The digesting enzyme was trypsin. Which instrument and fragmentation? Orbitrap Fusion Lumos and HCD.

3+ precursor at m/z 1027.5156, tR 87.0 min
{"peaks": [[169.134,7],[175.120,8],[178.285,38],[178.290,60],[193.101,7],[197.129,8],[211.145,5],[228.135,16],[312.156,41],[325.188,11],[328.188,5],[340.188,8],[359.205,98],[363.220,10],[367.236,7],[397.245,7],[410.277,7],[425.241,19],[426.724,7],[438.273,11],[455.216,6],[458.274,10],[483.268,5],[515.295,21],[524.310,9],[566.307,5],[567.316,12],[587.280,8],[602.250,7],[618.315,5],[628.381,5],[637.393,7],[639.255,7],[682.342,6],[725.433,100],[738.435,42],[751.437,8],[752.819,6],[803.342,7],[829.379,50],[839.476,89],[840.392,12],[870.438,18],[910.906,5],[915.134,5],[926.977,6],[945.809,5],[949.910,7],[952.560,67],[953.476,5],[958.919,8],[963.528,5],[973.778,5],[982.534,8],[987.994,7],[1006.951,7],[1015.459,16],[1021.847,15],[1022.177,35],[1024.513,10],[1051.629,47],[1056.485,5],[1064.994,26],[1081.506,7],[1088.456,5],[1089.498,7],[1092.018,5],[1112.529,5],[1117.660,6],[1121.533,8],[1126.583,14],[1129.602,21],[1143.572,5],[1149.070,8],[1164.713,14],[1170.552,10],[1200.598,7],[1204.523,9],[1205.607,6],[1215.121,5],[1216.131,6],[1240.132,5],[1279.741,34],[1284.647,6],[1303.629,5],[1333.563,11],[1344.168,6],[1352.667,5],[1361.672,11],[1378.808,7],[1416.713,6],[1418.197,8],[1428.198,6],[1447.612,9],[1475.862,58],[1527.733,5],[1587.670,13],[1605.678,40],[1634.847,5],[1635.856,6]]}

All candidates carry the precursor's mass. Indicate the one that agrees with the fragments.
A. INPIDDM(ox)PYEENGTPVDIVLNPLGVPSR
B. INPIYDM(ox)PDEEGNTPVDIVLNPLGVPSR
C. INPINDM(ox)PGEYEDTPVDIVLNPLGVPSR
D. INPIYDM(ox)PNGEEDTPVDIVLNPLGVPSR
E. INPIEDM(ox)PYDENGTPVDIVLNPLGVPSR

E - INPIEDM(ox)PYDENGTPVDIVLNPLGVPSR. Matching b and y ions: 22 for A, 21 for B, 19 for C, 19 for D and 27 for E.

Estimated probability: 0.99
What each peak is: int(PV-CO) at 169.134, y1 at 175.120, int(PV) at 197.129, int(PI) at 211.145, b2 at 228.135, int(PVD) at 312.156, b3 at 325.188, int(VDI) at 328.188, int(PIE) at 340.188, y3 at 359.205, y7++ at 363.220, int(PLGV) at 367.236, a4 at 410.277, int(PVDI) at 425.241, b4 at 438.273, int(PIED) at 455.216, y4 at 458.274, y5 at 515.295, int(PVDIV) at 524.310, b5 at 567.316, int(PIEDM(ox)) at 602.250, y6 at 628.381, int(PVDIVL) at 637.393, b6 at 682.342, y7 at 725.433, y14++ at 738.435, b7 at 829.379, y8 at 839.476, y9 at 952.560, p-NH3+++ at 1021.847, p-NH3+++ 13C at 1022.177, y10 at 1051.629, b9 at 1089.498, y21++ at 1126.583, y11 at 1164.713, b10 at 1204.523, y12 at 1279.741, b11 at 1333.563, y13 at 1378.808, y26-H2O++ at 1418.197, b12 at 1447.612, y14 at 1475.862, b14-H2O at 1587.670, b14 at 1605.678